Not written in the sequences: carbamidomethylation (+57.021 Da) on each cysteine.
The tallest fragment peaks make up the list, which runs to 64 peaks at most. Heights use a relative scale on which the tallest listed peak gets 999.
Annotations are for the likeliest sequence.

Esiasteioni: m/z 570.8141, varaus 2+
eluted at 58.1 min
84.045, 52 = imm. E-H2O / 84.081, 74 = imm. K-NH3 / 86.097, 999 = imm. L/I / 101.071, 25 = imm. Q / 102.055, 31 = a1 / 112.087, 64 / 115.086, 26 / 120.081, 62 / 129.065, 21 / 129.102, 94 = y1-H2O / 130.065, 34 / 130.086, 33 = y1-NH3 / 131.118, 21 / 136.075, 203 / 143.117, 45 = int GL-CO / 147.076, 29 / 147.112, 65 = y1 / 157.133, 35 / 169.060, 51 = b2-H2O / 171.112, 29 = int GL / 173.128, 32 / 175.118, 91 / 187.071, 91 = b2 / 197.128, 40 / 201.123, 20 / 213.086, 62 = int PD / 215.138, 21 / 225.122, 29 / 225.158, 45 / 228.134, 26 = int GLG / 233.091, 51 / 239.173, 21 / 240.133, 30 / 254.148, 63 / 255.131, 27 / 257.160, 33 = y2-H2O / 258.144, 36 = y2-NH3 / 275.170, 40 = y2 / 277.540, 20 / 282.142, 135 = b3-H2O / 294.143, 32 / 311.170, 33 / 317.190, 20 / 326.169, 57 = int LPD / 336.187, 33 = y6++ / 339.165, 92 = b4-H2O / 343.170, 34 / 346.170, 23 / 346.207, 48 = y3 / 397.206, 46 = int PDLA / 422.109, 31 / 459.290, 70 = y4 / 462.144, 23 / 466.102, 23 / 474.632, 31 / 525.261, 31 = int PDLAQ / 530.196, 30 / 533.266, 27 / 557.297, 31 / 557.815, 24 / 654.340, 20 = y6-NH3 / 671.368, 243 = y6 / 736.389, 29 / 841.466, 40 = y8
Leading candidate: EGLGLPDLAQK
P(correct): 99%
Not ruled out: none
PTMs: none
Calculated mass: 1139.6186 Da
Bonds covered: 7 of 10
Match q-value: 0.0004
Order not shown by the fragments: E1-G2, G4-L5, P6-D7

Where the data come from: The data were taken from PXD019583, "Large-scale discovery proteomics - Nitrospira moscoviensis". The biological source of the sample is Nitrospira moscoviensis. The sample: run type: fraction series; strain: M-1; genome: NZ_CP011801.1; material: cells; medium: NOB mineral salts medium with nitrite; setting: membrane bioreactor, steady state; extract: soluble protein fraction, high pH reversed-phase fractionated; fraction: high pH fraction 3. The proteins were cleaved with trypsin. Acquisition instrument: Q Exactive.